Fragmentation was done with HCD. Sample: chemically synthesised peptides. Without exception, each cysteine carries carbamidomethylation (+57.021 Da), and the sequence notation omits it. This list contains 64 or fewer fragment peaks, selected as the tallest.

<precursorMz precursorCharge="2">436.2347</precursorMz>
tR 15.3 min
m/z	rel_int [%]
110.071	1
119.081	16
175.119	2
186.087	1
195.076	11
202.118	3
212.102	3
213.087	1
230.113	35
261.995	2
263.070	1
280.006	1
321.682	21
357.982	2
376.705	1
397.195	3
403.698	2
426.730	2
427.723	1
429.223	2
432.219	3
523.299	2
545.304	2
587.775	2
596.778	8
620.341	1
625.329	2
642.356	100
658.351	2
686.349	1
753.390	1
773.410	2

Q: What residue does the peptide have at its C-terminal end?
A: Arginine, R.

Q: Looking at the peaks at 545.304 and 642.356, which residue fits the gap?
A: The gap comes to 97.052. The residue that fits is proline (P), residue mass 97.053.

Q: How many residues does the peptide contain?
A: A total of 7 residues.

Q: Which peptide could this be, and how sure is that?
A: TQPLQER (95%)

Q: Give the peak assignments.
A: y1 = 175.12, a2 = 202.12, b2-18 = 212.10, b2-17 = 213.09, b2 = 230.11, y5^2 = 321.68, y6-18^2 = 376.71, precursor-17^2 = 427.72, y3 = 432.22, y4 = 545.30, y5-17 = 625.33, y5 = 642.36, y6-17 = 753.39

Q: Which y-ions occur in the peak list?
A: y1, y3, y4 and y5.

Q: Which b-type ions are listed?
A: b2.